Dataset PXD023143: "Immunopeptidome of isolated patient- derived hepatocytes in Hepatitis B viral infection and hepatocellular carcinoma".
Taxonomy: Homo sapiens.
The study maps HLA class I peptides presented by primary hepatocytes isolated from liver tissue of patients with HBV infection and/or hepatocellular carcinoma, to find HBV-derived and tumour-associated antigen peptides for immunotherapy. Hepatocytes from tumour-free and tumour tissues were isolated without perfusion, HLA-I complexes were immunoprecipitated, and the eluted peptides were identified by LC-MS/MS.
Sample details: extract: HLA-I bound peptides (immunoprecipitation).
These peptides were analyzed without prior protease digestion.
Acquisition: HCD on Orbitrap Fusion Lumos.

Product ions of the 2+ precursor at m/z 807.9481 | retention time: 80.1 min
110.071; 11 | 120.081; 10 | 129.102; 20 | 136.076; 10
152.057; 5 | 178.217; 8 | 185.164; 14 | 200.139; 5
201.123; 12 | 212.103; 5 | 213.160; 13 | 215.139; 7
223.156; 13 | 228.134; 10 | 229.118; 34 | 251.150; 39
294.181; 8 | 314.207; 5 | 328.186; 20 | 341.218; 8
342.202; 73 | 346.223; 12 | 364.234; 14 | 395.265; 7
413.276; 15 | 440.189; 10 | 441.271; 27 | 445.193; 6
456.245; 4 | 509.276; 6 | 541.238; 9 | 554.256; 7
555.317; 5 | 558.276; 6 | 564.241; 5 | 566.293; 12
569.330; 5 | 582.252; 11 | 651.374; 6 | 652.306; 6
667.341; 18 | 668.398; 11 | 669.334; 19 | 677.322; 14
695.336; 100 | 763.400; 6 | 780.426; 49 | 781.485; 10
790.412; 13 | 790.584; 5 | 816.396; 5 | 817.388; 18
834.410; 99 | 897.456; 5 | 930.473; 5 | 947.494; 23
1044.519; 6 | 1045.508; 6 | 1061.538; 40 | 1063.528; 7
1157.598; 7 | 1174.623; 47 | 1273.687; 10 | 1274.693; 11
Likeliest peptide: IDLVINLPNNNTKF
Match confidence: near certain, 99%
Alternative assignments: nothing close
Formula: C73H119N19O22 | Precursor error: +2.4 ppm | Intensity explained: 58% | Cleavages seen: 8 of 13 | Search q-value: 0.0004 | Organism: Homo sapiens | Precursor neutral mass: 1613.882 Da
Fragment matches: {"120.08": "imm F", "185.16": "LV-CO internal", "200.14": "IN-CO internal", "201.12": "a2", "212.10": "PN internal", "213.16": "LV internal", "228.13": "IN internal", "229.12": "b2", "294.18": "y2", "314.21": "a3", "328.19": "DLV internal", "341.22": "INL internal", "342.20": "b3", "413.28": "a4", "440.19": "PNNN internal", "441.27": "b4", "509.28": "y4", "541.24": "PNNNT internal", "651.37": "b6-NH3", "668.40": "b6", "669.33": "PNNNTK internal", "781.49": "b7", "816.40": "y7-H2O", "817.39": "y7-NH3", "834.41": "y7", "930.47": "y8-NH3", "947.49": "y8", "1044.52": "y9-NH3", "1061.54": "y9", "1157.60": "y10-NH3", "1174.62": "y10", "1273.69": "y11", "1274.69": "y11 isotope"}